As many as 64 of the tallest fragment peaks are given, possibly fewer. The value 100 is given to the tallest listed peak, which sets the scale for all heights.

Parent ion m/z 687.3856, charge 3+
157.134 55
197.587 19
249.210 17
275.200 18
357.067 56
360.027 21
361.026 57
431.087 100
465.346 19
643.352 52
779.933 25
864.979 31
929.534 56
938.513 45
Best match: ALFGIWLSDKPVDETLKK
P(correct): 60%
Neutral mass: 2059.135 Da
Ions assigned: 157.134 a2, 779.933 y13^2, 864.979 y15^2, 929.534 y8, 938.513 y16^2

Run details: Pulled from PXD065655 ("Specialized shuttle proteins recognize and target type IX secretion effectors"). The biological source of the sample is Flavobacterium johnsoniae. Conditions of this sample: strain: CJ1827 (streptomycin-resistant derivative of ATCC 17061); material: cell lysate; medium: Casitone Yeast Extract (CYE); extract: anti-GFP co-immunoprecipitation after DSSO cross-linking. Proteolytic enzyme: trypsin. Data were collected on Q Exactive Plus. These are deconvoluted peaks, so an ion of higher charge, the precursor included, can appear at its 1+ m/z.